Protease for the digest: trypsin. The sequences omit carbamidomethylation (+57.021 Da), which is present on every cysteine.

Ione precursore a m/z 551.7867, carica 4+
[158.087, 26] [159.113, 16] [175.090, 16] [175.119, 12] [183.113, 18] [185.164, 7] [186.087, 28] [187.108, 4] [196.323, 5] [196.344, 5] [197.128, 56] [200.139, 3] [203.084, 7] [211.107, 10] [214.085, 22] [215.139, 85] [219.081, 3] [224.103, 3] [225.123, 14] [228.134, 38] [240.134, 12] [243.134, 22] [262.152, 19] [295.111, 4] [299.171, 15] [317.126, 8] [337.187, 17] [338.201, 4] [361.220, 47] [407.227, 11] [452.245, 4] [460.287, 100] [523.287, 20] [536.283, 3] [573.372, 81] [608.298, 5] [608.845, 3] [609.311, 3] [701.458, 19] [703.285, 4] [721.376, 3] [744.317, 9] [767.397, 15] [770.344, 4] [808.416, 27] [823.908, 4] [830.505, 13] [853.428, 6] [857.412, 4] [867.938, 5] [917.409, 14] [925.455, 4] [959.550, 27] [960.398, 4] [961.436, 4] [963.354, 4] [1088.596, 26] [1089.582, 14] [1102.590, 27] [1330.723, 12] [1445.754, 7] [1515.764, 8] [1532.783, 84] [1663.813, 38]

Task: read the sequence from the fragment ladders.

For precursor m/z 551.7867 and charge 4+: neutral mass 2203.118 Da.

From the C-terminus, the y series, with water plus one proton (19.018) as its origin:
y1 175.119: +156.101 = R
y2 262.152: +87.033 = S
y3 361.220: +99.068 = V
y4 460.287: +99.067 = V
y5 573.372: +113.085 = L/I
y6 701.458: +128.086 = K
y7 830.505: +129.047 = E
y8 959.550: +129.045 = E
y9 1088.596: +129.046 = E
y11 1330.723: +242.127 = a gap that may be E + L/I, or K + N (this step gives no order)
y12 1445.754: +115.031 = D
y13 1532.783: +87.029 = S
y14 1663.813: +131.030 = M
Step from the final y ion to the whole peptide (MH+): 540.31 = a stretch that the mass alone does not identify

Result: {540.31}MSD{242.127}EEEKLVVSR, incomplete where a mass is shown. Read L as L or I.

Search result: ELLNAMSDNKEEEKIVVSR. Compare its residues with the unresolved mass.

ELLNA weighs 540.291, for the gap of 540.31.
NK weighs 242.138, for the gap of 242.127.
Total: 2203.115 Da calculated, 2203.118 Da from the precursor.

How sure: confident, 99%
Marked peaks:
- 159.113: internal-VS-CO
- 175.090: internal-AM-CO
- 175.119: y1
- 186.087: internal-NA
- 187.108: internal-VS
- 200.139: internal-LN-CO
- 203.084: internal-AM
- 215.139: a2
- 219.081: internal-MS
- 225.123: b2-H2O
- 228.134: internal-LN
- 243.134: b2
- 262.152: y2
- 299.171: internal-LNA
- 317.126: internal-NAM
- 338.201: b3-H2O
- 361.220: y3
- 452.245: b4-H2O
- 460.287: y4
- 523.287: b5-H2O
- 536.283: y9-NH3(2+)
- 573.372: y5
- 608.845: y10(2+)
- 701.458: y6
- 823.908: y14-NH3(2+)
- 830.505: y7
- 867.938: y15(2+)
- 959.550: y8
- 1088.596: y9
- 1330.723: y11
- 1445.754: y12
- 1515.764: y13-NH3
- 1532.783: y13
- 1663.813: y14